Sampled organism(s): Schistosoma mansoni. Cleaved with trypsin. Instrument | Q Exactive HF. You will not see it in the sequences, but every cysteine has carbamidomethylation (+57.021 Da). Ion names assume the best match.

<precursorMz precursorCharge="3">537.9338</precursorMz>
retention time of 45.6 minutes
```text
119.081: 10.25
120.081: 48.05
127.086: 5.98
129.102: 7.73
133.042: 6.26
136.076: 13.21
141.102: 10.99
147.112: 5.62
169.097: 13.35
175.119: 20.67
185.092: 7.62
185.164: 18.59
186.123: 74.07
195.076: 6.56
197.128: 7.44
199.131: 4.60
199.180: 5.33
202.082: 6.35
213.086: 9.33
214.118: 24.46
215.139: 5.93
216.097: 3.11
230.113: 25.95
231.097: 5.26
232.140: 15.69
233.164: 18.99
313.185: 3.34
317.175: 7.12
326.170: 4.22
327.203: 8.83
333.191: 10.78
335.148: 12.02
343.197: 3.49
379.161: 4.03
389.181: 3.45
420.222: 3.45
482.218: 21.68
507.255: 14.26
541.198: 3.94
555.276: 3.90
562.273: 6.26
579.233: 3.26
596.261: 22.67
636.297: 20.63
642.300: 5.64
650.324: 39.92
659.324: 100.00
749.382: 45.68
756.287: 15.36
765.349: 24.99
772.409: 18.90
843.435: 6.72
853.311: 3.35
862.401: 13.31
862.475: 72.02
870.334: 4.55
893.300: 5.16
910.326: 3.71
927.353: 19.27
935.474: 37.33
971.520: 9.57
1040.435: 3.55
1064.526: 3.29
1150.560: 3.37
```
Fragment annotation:
m/z 175.119: y1
m/z 562.273: y4
m/z 659.324: y5
m/z 772.409: y6
m/z 935.474: y7
m/z 1150.560: y9
m/z 642.300: y5-17
m/z 233.164: a2
m/z 379.161: internal-SQY
m/z 120.081: imm. F
m/z 136.076: imm. Y
Proposed peptide: LFSNSQYLPSHYR
ID confidence: 99%
Elemental formula: C74H106N20O21
Calculated mass: 1610.7841 Da
Cleavages seen: 6 of 12
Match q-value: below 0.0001
Order not shown by the fragments: L1-N4, S5-Q6, S10-Y12
Apparently also in the isolation window: TQITELGNCNFCR, charge 3, m/z 538.24; its peaks: b2 230.113, y2 335.148, b3 343.197, y3 482.218, y4 596.261, y5 756.287, y6 870.334, y7 927.353, y8 1040.435